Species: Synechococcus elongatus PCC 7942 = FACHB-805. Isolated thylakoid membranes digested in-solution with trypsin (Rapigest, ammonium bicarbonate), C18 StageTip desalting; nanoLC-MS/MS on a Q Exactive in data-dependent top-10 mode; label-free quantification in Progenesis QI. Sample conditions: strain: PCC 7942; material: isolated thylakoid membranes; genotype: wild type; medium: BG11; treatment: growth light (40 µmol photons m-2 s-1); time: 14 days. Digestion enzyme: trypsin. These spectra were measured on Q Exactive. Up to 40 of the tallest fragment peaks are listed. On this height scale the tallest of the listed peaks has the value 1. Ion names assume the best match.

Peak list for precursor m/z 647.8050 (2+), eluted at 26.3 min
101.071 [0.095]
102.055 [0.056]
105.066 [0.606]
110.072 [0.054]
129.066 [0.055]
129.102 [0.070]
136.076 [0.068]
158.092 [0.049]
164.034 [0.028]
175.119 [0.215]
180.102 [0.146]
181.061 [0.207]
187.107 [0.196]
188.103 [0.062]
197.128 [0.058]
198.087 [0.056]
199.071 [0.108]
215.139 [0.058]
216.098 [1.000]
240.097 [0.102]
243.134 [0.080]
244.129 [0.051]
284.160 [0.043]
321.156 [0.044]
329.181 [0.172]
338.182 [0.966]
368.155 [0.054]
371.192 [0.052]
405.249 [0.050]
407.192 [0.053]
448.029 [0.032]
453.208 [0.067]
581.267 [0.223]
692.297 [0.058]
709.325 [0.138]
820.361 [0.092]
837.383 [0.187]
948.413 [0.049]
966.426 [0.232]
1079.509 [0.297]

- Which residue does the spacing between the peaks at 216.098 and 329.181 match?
  Observed 113.083, residue mass 113.084, matched to leucine or isoleucine (L/I).

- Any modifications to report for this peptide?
  None to report.

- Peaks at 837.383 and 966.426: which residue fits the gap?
  The peaks are 129.043 apart, matching glutamate (E) with residue mass 129.043.

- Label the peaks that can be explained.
  y1 +R at 175.119, y2 +Y at 338.182, y3 +D at 453.208, y5 +GA at 581.267, y6 +Q at 709.325, y7 +Q at 837.383, y8 +E at 966.426, y9 +L at 1079.509, b2 +SQ at 216.098, b3 +L at 329.181, y1-NH3 at 158.092, y2-NH3 at 321.156, y6-NH3 at 692.297, y7-NH3 at 820.361, y8-H2O at 948.413, b2-H2O at 198.087, b2-NH3 at 199.071, a2 at 188.103, internal GA at 129.066, internal LE-CO at 215.139, internal LE at 243.134, internal QLE at 371.192, immonium Q at 101.071, immonium E at 102.055, immonium Y at 136.076

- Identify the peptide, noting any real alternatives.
  * SQLEQQGADYR 0.99

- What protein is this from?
  DUF3038 domain-containing protein (Synpcc7942_2455, Q31KD4), residues 132 to 142.